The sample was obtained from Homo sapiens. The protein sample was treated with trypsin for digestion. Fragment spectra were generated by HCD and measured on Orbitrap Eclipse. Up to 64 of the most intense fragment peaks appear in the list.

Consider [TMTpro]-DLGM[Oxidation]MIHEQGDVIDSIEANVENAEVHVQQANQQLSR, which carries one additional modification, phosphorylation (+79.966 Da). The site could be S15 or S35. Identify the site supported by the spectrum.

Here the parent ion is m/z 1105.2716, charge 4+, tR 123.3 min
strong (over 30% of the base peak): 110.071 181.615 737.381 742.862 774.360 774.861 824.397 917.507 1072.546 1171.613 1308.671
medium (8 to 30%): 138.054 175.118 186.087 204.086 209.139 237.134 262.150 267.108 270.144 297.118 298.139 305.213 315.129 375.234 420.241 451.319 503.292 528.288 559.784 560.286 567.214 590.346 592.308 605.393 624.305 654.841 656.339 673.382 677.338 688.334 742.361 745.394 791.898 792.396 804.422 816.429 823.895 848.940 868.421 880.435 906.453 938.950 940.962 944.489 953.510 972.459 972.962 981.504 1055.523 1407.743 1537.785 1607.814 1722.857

Putting the modification on S15 matches y9 at 1072.546, y10 at 1171.613 and y11 at 1308.671; putting it on S35 does not. The modification is on S15: [TMTpro]-DLGM[Oxidation]MIHEQGDVIDS[Phospho]IEANVENAEVHVQQANQQLSR.

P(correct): 0.98
Peak identities: 1072.546 (y9); 110.071 (imm. H); 1171.613 (y10); 1308.671 (y11); 774.861 (b11++ isotope); 737.381 (b4); 917.507 (b6-CH4SO); 774.360 (b11++); 824.397 (b12++ isotope); 868.421 (b5); 804.422 (b5-CH4SO); 420.241 (b1); 590.346 (b3); 944.489 (y8); 981.504 (b6); 823.895 (b12++); 816.429 (y7); 1055.523 (y9-NH3); 237.134 (internal VH); 1407.743 (y12); 673.382 (b4-CH4SO); 880.435 (b13++); 745.394 (y6); 654.841 (y11++); 186.087 (internal QG); 262.150 (y2); 267.108 (internal HE); 624.305 (b8++); 297.118 (internal EQG-H2O); 175.118 (y1); 209.139 (internal VH-CO); 972.962 (b15-H3PO4++ isotope); 559.784 (b7++); 315.129 (internal EQG); 953.510 (a6); 503.292 (y4); 305.213 (intact tag); 972.459 (b15-H3PO4++); 688.334 (b9++); 375.234 (y3); 1607.814 (y14)